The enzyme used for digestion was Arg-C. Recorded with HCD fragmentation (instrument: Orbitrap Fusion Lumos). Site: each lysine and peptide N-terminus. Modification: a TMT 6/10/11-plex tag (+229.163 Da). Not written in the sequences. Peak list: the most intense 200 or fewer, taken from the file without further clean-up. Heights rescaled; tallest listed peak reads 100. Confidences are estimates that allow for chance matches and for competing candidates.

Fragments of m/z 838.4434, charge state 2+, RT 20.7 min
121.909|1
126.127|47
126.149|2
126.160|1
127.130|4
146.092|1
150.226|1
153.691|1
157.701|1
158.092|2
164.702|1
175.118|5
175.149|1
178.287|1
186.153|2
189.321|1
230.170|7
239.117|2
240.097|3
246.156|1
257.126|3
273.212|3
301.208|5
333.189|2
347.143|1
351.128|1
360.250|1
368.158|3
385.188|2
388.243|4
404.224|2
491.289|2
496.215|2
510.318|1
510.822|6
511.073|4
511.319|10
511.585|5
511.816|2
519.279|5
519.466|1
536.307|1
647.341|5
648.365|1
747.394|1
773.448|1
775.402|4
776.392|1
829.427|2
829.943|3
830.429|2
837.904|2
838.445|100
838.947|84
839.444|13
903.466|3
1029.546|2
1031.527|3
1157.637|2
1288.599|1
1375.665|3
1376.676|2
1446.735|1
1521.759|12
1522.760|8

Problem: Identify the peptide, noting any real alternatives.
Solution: ASMQQQQQLASAR (prob. 99%)

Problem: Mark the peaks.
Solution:
ion	m/z
y(1)	175.118
y(2)	246.156
y(3)	333.189
y(4)	404.224
y(9)	1029.546
y(12)	1375.665
b(1)	301.208
b(2)	388.243
b(3)	519.279
b(4)	647.341
b(5)	775.402
b(6)	903.466
b(7)	1031.527
y(1)-NH3	158.092
a(1)	273.212
a(2)	360.250
a(3)	491.289
p-H2O++	829.427
p-NH3++	829.943
p++	838.445
tag ion	230.170
tag reporter	126.127
tag reporter	127.130
p++ isotope	838.947
p++ 2nd isotope	839.444
y(12) isotope	1376.676

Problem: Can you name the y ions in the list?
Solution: y1, y2, y3, y4, y9 and y12.

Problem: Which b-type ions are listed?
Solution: b1, b2, b3, b4, b5, b6 and b7.

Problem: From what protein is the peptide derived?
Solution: Chromatin target of PRMT1 protein (CHTOP, Q9Y3Y2, Homo sapiens), residues 39 to 51 (not unique: other genes encoding it, 2).

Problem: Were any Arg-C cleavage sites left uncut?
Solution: No site was missed.